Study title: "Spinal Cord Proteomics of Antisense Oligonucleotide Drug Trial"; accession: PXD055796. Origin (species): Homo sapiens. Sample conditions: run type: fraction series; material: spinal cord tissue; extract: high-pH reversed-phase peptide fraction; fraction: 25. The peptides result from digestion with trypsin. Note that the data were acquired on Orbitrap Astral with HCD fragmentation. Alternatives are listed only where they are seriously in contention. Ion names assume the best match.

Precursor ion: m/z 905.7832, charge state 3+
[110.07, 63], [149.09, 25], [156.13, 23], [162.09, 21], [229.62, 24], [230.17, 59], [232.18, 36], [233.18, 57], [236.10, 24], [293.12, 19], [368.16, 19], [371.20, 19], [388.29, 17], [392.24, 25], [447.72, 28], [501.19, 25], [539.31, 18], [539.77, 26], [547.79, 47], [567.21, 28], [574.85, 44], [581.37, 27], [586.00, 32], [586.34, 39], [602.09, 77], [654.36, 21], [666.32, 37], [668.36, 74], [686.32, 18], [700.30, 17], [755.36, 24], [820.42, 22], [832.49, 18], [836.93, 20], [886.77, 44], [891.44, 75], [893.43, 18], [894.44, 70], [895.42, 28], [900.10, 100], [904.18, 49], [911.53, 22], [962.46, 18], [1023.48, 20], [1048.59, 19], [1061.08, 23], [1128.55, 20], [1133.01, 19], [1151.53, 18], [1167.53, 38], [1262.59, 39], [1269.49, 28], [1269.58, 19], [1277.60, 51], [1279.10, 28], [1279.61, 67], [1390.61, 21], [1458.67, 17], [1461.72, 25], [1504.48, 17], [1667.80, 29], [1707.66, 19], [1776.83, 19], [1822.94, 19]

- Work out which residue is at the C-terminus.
  Residue: lysine (K).

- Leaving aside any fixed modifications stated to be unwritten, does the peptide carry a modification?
  Yes, record a TMTpro tag on the N-terminus, carbamidomethylation on C2 and a TMTpro tag on K17.

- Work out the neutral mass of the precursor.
  2714.328 Da, the result of (m/z minus 1.00728) times 3.

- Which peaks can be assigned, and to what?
  654.36 -> y8++, 392.24 -> b1 +[TMTpro]-S, 666.32 -> b3 +C[Carbamidomethyl]N, 894.44 -> b5 +LD, 1023.48 -> b6 +E, 1151.53 -> b7 +Q, 1279.61 -> b8 +Q, 1133.01 -> b16++, 539.77 -> y6-NH3++, 1262.59 -> b8-NH3, 1390.61 -> b9-H2O, 900.10 -> p-NH3+++, 371.20 -> QEL internal, 501.19 -> DEQQ internal

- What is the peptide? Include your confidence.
  [TMTpro]-SC[Carbamidomethyl]NLDEQQELVERDDEK[TMTpro]
Posterior probability: 0.99
Runners-up: nothing close

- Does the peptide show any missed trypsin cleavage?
  Cleavage did not occur after R13; the total is 1.

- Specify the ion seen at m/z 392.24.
  The identity of the m/z 392.24 peak is b1: the first residue (S), charge 1+.